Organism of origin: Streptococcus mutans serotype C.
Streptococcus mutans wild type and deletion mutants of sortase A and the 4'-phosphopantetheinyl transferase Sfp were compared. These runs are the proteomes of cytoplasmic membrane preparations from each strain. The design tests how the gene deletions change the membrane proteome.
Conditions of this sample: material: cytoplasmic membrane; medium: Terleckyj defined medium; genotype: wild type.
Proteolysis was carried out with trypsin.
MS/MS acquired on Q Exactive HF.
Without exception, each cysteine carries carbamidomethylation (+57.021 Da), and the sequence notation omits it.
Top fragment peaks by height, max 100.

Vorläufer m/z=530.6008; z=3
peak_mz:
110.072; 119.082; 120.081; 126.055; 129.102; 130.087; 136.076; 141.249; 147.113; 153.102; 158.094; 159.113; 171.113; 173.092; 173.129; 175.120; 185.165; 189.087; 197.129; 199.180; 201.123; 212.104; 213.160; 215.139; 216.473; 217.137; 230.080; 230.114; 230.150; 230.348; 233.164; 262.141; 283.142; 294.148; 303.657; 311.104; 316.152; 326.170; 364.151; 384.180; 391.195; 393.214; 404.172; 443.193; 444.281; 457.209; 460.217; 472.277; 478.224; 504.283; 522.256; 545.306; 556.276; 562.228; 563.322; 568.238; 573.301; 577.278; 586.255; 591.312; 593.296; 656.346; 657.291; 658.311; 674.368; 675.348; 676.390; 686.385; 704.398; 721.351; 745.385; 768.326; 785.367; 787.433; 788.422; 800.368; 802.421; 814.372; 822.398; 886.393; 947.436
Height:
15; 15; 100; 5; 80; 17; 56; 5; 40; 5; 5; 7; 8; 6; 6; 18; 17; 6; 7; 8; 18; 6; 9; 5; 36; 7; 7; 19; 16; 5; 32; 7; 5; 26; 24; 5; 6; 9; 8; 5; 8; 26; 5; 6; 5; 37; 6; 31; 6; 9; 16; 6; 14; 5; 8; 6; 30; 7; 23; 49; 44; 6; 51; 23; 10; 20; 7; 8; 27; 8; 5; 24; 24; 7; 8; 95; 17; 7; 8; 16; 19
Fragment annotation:
147.11,y1
294.15,y2
457.21,y3
586.26,y4
657.29,y5
886.39,y7
391.20,b3
504.28,b4
591.31,b5
704.40,b6
129.10,y1-18
130.09,y1-17
230.15,y2-64
393.21,y3-64
522.26,y4-64
568.24,y4-18
593.30,y5-64
721.35,y6-64
768.33,y6-17
822.40,y7-64
573.30,b5-18
686.39,b6-18
787.43,b7-18
788.42,b7-17
563.32,a5
316.15,DLS internal
364.15,AEY internal
120.08,F immonium
136.08,Y immonium
Match: KFDLSITQAEYM(ox)K
Posterior probability: 0.99
Chemical formula: C71H112N16O23S; Calculated monoisotopic mass: 1588.7807 Da; Explained intensity: 54%; Bonds covered: 9 of 12; From protein: Uncharacterized protein (IGS65_000545, A0AAX1K3T2); Residues: 156-168; Neutral mass: 1588.781 Da; Order not fixed by the main ion series: K1-D3, T7-Q8